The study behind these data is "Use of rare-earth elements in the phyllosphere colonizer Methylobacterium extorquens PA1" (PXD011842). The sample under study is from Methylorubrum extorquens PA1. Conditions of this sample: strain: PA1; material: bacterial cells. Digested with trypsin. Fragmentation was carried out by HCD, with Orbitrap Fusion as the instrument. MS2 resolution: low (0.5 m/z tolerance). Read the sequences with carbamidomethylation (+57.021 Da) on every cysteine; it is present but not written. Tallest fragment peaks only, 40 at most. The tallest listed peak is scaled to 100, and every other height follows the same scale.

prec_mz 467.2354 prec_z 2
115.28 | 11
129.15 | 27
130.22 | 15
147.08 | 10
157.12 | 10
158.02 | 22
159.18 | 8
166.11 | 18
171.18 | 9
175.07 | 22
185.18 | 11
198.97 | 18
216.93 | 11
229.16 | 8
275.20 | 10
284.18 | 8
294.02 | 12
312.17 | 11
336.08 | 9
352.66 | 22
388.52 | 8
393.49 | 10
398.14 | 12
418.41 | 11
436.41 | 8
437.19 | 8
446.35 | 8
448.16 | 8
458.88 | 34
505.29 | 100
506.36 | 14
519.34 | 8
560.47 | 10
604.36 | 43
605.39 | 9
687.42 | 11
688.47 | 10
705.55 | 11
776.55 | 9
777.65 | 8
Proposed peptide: ESIVGSADR
Match confidence: 0.99
Chemical formula: C37H64N12O16; Theoretical neutral mass: 932.4563 Da; Share of listed intensity explained: 44%
Assigned peaks: 157.12 is y1-H2O+, 158.02 is y1-NH3+, 175.07 is y1+, 198.97 is b2-H2O+, 216.93 is b2+, 312.17 is b3-H2O+, 448.16 is y4+, 505.29 is y5+, 506.36 is y5+ isotope, 604.36 is y6+, 605.39 is y6+ isotope